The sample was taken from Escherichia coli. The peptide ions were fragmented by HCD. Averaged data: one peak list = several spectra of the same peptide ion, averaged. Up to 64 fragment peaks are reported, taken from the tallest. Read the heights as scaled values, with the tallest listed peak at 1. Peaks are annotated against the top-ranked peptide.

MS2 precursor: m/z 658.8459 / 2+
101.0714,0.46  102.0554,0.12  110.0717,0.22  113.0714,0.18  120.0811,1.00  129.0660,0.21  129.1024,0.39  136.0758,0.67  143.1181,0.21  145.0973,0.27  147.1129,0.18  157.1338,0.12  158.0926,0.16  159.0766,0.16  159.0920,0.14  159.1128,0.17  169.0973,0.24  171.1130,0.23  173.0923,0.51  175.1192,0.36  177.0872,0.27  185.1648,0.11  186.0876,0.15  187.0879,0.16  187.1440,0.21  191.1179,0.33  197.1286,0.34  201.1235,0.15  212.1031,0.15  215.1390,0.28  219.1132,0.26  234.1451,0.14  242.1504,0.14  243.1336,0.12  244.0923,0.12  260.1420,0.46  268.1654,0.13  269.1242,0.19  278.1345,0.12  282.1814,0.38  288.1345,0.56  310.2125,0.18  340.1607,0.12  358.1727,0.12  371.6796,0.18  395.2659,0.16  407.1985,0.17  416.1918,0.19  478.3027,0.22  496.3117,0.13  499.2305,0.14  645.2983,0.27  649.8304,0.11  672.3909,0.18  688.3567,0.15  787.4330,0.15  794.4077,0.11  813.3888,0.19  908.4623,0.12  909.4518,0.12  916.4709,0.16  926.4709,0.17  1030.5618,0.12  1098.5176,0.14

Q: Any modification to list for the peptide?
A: Modifications to report: none.

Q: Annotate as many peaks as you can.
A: imm. Q (101.0714), y2-H2O (159.0766), imm. W (159.0920), y2 (177.0872), a2 (260.1420), y3 (278.1345), int PAL (282.1814), b2 (288.1345), int QTQ-H2O (340.1607), int QTQ (358.1727), int PALL (395.2659), b3 (416.1918), int PALLT (496.3117), b4-H2O (499.2305), b5 (645.2983), y7 (672.3909), b7 (813.3888), b8-H2O (908.4623), b8-NH3 (909.4518), b8 (926.4709)

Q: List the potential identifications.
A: TWQTQPALLTAS
Reliability: 0.99

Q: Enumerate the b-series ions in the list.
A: b2, b3, b5, b7 and b8.